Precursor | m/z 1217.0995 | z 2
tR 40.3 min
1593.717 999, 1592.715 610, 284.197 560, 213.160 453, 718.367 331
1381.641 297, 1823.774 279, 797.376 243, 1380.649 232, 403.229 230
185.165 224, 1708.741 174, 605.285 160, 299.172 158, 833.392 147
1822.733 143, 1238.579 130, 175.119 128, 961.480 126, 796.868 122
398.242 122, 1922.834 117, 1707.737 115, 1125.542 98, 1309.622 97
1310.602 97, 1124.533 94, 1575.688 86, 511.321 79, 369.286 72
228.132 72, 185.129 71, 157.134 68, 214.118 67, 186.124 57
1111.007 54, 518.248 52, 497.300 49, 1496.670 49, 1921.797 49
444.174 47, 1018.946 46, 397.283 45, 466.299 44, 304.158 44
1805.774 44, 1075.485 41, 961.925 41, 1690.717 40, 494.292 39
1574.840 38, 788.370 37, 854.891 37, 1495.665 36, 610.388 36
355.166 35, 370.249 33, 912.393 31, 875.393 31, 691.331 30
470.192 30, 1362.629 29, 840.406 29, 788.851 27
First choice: VIAINVDDPDAAN(deam)YKDISDVER
Chance of being right: 65%
Close rivals: other 35%
Neutral mass: 2432.184 Da
Matched peaks:
157.134  internal-IA-CO
175.119  y1
185.129  internal-IA
185.165  a2
213.160  b2
214.118  internal-NV
228.132  internal-IN
284.197  b3
304.158  y2
397.283  b4
403.229  y3
494.292  b5-NH3
511.321  b5
518.248  y4
605.285  y5
610.388  b6
691.331  y12++
718.367  y6
788.370  y14-H2O++
788.851  y14-NH3++
797.376  y14++
833.392  y7
854.891  y15++
912.393  y16++
961.480  y8
961.925  y17++
1018.946  y18++
1075.485  y19++
1111.007  y20++
1124.533  y9
1125.542  y9 13C
1309.622  b13
1310.602  y11
1381.641  y12
1496.670  y13
1575.688  y14-H2O
1593.717  y14
1690.717  y15-H2O
1708.741  y15
1805.774  y16-H2O
1823.774  y16
1922.834  y17

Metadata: Species of origin: Mus musculus. The study asks how amino acids regulate ammonia removal and shows that SIRT4 removes lysine carbamylation from ornithine transcarbamylase (OTC K307) to inactivate it. These two runs are carbamyl-lysine-enriched peptide analyses of mouse liver, used to screen for carbamylated proteins. Recorded for this sample: material: liver; extract: carbamyl-lysine peptide immunoenrichment. The proteins were cleaved with trypsin. Run on Orbitrap Fusion Lumos, fragmented with HCD.